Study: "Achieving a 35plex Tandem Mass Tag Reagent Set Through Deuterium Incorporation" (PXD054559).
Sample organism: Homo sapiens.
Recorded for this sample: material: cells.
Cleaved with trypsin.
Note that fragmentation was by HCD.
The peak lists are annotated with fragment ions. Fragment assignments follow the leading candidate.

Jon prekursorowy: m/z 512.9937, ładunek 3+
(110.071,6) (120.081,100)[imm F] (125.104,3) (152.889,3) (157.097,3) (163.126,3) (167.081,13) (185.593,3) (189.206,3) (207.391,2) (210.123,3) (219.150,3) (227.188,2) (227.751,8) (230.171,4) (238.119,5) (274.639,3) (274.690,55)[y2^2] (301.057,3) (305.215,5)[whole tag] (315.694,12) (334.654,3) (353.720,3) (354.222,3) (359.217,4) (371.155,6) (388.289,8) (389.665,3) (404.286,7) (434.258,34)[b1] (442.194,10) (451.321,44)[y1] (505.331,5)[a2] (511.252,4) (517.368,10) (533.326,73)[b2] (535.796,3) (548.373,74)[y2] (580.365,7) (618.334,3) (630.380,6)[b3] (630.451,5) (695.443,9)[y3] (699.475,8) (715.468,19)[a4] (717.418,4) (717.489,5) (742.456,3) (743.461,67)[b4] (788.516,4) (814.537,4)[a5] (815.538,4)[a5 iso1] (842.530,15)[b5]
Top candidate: (+304.21)-EVPLVFPK(+304.21)
ID confidence: firm, 99%
PTMs: a TMTpro tag on the N-terminus and a TMTpro tag on K8 | Elemental formula: C62[13C]14H123N11[15N]4O17 | Theoretical neutral mass: 1535.9572 Da | Error: +1.3 ppm | Bond coverage: 7 of 7 | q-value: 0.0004 | Measured neutral mass: 1535.959 Da | Residues the ladder does not order: none